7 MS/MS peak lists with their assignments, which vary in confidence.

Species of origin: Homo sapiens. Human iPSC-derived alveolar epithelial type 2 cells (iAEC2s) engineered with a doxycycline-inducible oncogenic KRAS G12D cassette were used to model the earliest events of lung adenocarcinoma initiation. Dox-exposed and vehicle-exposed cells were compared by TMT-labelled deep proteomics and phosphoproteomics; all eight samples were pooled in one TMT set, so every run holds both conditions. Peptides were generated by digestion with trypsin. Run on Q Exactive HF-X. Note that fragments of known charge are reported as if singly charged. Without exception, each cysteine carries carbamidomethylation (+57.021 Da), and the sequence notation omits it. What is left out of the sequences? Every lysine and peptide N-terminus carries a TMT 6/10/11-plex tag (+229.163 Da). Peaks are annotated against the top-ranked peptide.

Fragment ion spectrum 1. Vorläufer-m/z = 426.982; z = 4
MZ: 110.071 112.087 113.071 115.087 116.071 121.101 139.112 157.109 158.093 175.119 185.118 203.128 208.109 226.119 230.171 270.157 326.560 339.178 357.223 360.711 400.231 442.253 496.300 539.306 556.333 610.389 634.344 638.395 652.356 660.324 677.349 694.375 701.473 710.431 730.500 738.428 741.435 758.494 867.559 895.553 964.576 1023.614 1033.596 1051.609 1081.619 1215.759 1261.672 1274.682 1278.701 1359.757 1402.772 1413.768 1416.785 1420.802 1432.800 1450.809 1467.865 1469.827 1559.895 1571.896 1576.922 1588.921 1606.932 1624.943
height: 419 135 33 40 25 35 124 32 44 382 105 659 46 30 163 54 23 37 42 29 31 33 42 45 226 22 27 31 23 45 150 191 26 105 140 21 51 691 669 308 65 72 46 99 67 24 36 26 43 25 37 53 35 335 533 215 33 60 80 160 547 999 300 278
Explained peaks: 175.119 [y1 +R] | 556.333 [y4 +PQR] | 701.473 [b3 +GKG] | 758.494 [b4 +G] | 895.553 [b5 +H] | 157.109 [y1-H2O] | 158.093 [y1-NH3] | 442.253 [y3-NH3] | 539.306 [y4-NH3] | 270.157 [y4-NH3++] | 964.576 [b6-H2O] | 1051.609 [b7-H3PO4] | 730.500 [a4] | 867.559 [a5] | 110.071 [Imm-H] | 112.087 [Imm-R-NH3] | 230.171 [intact tag]
ID: GKGGHSS[Phospho]PQRR
Est. probability: 55%
Next best: GKGGHS[Phospho]SPQRR (prob. 45%)
The peaks do not settle the modification site.
Protein: Neurabin-1 (PPP1R9A, Q9ULJ8)

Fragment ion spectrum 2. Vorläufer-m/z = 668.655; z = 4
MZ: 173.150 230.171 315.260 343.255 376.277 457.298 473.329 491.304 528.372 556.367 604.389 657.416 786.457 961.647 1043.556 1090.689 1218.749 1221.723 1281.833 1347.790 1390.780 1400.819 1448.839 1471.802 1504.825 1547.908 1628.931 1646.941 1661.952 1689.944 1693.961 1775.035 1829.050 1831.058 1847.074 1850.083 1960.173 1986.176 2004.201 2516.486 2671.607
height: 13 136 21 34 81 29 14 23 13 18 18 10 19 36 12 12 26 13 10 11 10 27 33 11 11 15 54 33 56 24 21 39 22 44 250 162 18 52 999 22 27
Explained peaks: 376.277 [y1 +K] | 473.329 [y2 +P] | 1281.833 [y8] | 1390.780 [b9] | 2671.607 [precursor] | 230.171 [intact tag]
ID: TQKGELGMSPPGSKIPK
Est. probability: 60%
Next best: anything else (prob. 40%)

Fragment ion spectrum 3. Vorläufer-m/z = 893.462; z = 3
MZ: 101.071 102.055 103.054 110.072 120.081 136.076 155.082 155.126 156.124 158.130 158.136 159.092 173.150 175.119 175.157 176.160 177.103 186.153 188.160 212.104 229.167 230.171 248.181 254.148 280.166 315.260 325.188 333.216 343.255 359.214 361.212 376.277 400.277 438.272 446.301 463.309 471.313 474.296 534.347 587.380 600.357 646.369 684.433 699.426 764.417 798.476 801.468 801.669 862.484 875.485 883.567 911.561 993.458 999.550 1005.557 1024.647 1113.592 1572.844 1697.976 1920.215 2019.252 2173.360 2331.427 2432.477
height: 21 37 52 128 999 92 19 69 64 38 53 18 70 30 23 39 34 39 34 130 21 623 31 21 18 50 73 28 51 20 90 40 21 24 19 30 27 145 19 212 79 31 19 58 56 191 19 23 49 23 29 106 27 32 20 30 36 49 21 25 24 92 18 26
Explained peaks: 175.119 [y1 +R] | 646.369 [y6] | 1572.844 [y12] | 359.214 [b1 +E] | 993.458 [b6] | 325.188 [GLGP internal] | 102.055 [Imm-E] | 120.081 [Imm-F] | 159.092 [Imm-W] | 230.171 [intact tag]
ID: ESWMTELPPEMKDFGLGPR
Est. probability: 90%
Backbone bonds with an ion: 5 of 18; Protein: GPALPP motifs-containing protein 1 (GPALPP1, Q8IXQ4)

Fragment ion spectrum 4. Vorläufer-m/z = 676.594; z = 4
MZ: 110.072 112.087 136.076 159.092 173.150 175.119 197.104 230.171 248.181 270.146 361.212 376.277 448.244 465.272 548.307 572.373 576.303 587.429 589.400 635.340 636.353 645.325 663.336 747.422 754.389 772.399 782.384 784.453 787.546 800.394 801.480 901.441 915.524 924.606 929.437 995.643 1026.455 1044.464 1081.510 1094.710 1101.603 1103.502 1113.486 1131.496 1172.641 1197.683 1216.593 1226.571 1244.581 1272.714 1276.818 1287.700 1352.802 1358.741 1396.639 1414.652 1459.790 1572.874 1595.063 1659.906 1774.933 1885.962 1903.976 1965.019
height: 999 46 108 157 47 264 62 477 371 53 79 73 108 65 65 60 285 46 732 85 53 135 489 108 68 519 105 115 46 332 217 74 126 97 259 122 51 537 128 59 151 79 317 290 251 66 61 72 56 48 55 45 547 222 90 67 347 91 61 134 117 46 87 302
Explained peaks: 175.119 [y1 +R] | 589.400 [y3 +GK] | 801.480 [y5 +PD] | 915.524 [y6 +N] | 1101.603 [y7 +W] | 1172.641 [y8 +A] | 636.353 [y9++ +V] | 1358.741 [y10 +S] | 1459.790 [y11 +T] | 1572.874 [y12 +L] | 1659.906 [y13 +S] | 1774.933 [y14 +D] | 1903.976 [y15 +E] | 361.212 [b1 +M] | 448.244 [b2 +S] | 576.303 [b3 +Q] | 663.336 [b4 +S] | 800.394 [b5 +H] | 929.437 [b6 +E] | 1044.464 [b7 +D] | 1131.496 [b8 +S] | 1244.581 [b9 +L] | 572.373 [y3-NH3] | 784.453 [y5-NH3] | 1885.962 [y15-H2O] | 645.325 [b4-H2O] | 782.384 [b5-H2O] | 1026.455 [b7-H2O] | 1113.486 [b8-H2O] | 1226.571 [b9-H2O] | 1414.652 [b11-H2O] | 548.307 [a3] | 635.340 [a4] | 772.399 [a5] | 901.441 [a6] | 1103.502 [a8] | 1216.593 [a9] | 110.072 [Imm-H] | 112.087 [Imm-R-NH3] | 159.092 [Imm-W] | 230.171 [intact tag]
ID: MSQSHEDSLTSVAWNPDGKR
Est. probability: 99%
Backbone bonds with an ion: 17 of 19; Protein: WD repeat-containing protein 26 (WDR26, Q9H7D7)

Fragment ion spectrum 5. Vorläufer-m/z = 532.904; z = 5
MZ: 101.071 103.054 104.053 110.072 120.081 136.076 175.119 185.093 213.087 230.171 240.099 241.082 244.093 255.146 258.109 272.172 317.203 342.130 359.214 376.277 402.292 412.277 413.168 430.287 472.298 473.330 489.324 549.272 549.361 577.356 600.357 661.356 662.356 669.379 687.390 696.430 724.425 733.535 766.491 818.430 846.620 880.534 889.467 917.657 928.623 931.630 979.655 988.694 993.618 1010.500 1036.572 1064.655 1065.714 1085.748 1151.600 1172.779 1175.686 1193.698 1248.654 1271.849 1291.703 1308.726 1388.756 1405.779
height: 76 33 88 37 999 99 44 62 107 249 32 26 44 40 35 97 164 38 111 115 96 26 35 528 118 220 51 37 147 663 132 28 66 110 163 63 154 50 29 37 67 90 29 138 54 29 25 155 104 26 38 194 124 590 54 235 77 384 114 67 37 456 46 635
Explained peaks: 376.277 [y1 +K] | 733.535 [y2 +K] | 846.620 [y3 +I] | 917.657 [y4 +A] | 988.694 [y5 +A] | 1085.748 [y6 +P] | 1172.779 [y7 +S] | 1271.849 [y8 +V] | 359.214 [b1 +E] | 472.298 [b2 +L] | 600.357 [b3 +Q] | 687.390 [b4 +S] | 818.430 [b5 +M] | 889.467 [b6 +A] | 669.379 [b4-H2O] | 101.071 [Imm-Q] | 104.053 [Imm-M] | 230.171 [intact tag]
ID: ELQSMADQEQVSPAAIKK
Est. probability: 99%
Backbone bonds with an ion: 14 of 17; Protein: Pyrroline-5-carboxylate reductase 1, mitochondrial (PYCR1, P32322)

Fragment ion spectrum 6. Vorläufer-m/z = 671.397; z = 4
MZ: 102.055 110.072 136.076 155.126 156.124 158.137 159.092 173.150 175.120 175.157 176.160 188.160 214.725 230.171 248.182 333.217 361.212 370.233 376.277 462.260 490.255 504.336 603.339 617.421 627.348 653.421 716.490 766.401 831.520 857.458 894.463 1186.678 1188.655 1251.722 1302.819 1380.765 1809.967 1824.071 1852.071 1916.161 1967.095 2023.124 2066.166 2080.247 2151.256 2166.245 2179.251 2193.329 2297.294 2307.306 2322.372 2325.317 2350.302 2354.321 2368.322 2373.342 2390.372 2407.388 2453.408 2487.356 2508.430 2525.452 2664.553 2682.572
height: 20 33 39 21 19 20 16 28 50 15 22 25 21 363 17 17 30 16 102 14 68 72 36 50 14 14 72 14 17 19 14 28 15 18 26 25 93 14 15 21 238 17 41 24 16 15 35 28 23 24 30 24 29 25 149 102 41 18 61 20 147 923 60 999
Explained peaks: 376.277 [y1 +K] | 504.336 [y2 +Q] | 617.421 [y3 +I] | 716.490 [y4 +V] | 831.520 [y5 +D] | 1302.819 [y7 +NK] | 2080.247 [y11] | 2193.329 [y12 +I] | 2322.372 [y13 +E] | 361.212 [b1 +M] | 490.255 [b2 +E] | 603.339 [b3 +I] | 766.401 [b4 +Y] | 894.463 [b5 +Q] | 1251.722 [b6 +K] | 1380.765 [b7 +E] | 1852.071 [b9 +NK] | 1967.095 [b10 +D] | 2066.166 [b11 +V] | 2179.251 [b12 +I] | 2307.306 [b13 +Q] | 333.217 [a1] | 462.260 [a2] | 1824.071 [a9] | 2151.256 [a12] | 2682.572 [precursor] | 102.055 [Imm-E] | 136.076 [Imm-Y] | 230.171 [intact tag]
ID: MEIYQKENKDVIQK
Est. probability: 99%
Backbone bonds with an ion: 12 of 13; Protein: CDK-activating kinase assembly factor MAT1 (MNAT1, P51948)

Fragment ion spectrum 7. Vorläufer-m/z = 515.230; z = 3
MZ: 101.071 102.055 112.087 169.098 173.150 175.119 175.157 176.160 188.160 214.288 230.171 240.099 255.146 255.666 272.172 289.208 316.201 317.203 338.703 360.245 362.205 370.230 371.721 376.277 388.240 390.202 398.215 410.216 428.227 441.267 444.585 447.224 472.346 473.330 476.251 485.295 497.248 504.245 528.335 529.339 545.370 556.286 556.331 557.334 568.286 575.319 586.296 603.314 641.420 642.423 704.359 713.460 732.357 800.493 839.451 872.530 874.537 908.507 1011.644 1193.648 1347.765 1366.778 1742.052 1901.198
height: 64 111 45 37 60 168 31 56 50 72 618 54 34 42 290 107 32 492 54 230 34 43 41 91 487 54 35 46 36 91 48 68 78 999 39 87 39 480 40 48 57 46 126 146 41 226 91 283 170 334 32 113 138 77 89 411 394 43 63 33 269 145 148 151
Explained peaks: 175.119 [y1 +R] | 272.172 [y2 +P] | 390.202 [b1 +C] | 447.224 [b2 +G] | 504.245 [b3 +G] | 603.314 [b4 +V] | 732.357 [b5 +E] | 255.146 [y2-NH3] | 428.227 [y4-H3PO4] | 586.296 [y6-H3PO4] | 362.205 [a1] | 476.251 [a3] | 575.319 [a4] | 704.359 [a5] | 101.071 [Imm-Q] | 102.055 [Imm-E] | 112.087 [Imm-R-NH3] | 230.171 [intact tag]
ID: CGGVEQASSS[Phospho]PR
Est. probability: 50%
Next best: CGGVEQASS[Phospho]SPR (prob. 25%); CGGVEQAS[Phospho]SSPR (prob. 20%)
The peaks do not settle the modification site.
Protein: Zinc finger MYM-type protein 4 (ZMYM4, Q5VZL5)